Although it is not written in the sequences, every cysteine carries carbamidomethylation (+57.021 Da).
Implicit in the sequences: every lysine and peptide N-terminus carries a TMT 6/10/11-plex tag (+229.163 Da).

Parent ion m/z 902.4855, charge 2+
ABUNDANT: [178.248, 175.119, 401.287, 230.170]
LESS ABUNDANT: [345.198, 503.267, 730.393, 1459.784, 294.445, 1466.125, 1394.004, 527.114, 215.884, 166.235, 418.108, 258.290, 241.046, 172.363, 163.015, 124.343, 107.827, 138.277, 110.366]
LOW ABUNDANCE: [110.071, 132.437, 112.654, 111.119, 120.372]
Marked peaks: 175.119: y1, 401.287: y3, 1459.784: y14, 345.198: b1, 503.267: b3, 730.393: b5, 230.170: tag ion
Sequences that fit:
1. DASVQTVATEGDLLR - high
Modified residues: only the fixed ones; Molecular formula: C73[13C]4H131N20[15N]O28; Calculated mass: 1802.9577 Da; Explained intensity: 38%; Bonds covered: 5 of 14; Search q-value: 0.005; Order not shown by the fragments: A2-S3, V4-Q5, T6-D12

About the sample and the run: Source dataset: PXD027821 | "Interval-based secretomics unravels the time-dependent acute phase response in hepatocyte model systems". The sample was sourced from Homo sapiens. Conditions of this sample: material: secretome (cell culture supernatant). Cleavage enzyme: trypsin. Instrument: Q Exactive.